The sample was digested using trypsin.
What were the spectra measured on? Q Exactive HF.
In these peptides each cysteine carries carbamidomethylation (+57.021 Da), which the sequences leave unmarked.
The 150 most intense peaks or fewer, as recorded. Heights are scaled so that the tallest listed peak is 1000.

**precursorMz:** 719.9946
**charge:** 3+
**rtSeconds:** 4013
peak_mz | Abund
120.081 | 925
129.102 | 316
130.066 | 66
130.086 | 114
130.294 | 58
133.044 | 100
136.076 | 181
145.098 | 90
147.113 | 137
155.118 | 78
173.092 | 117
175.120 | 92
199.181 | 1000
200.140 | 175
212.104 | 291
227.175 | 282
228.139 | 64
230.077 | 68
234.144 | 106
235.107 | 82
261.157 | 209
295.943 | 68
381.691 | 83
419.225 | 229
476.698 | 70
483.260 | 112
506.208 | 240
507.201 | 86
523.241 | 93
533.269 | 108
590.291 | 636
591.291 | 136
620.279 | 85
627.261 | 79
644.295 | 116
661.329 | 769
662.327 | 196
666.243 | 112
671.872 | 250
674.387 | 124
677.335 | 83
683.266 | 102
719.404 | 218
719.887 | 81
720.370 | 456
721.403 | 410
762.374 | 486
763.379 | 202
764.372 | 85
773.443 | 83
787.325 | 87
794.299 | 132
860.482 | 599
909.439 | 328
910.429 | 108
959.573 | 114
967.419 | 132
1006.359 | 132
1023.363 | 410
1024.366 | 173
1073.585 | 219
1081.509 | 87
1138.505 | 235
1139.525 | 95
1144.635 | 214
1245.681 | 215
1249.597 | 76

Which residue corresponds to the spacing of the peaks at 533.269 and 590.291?
The gap comes to 57.022. The residue that fits is glycine (G), residue mass 57.021.

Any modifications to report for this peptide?
Yes, modified as follows: oxidation on M6.

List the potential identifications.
{"IIPNFM[+15.9949]CQGGDFTAGNGTGGK": "99%"}

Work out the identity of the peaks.
147.113: y_1 | 261.157: y_3 | 419.225: y_5 | 533.269: y_6 | 590.291: y_7 | 661.329: y_8 | 762.374: y_9 | 381.691: y_9++ | 909.439: y_10 | 1138.505: y_13 | 787.325: y_16++ | 227.175: b_2 | 129.102: y_1-H2O | 130.086: y_1-NH3 | 173.092: y_4-NH3++ | 644.295: y_8-NH3 | 199.181: a_2 | 212.104: int PN | 230.077: int GGD | 506.208: int PNFM[+15.9949] | 666.243: int PNFM[+15.9949]C | 794.299: int PNFM[+15.9949]CQ | 120.081: immonium F | 133.044: immonium C(cam) | 591.291: y_7 isotope | 662.327: y_8 isotope | 763.379: y_9 isotope

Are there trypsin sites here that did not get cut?
Missed cleavages: none.

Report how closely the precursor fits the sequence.
Calc. m/z 719.9946, error 0.0 ppm.

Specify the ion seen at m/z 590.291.
The annotation at m/z 590.291 is y_7, which stands for the last 7 residues (GNGTGGK), charge 1+.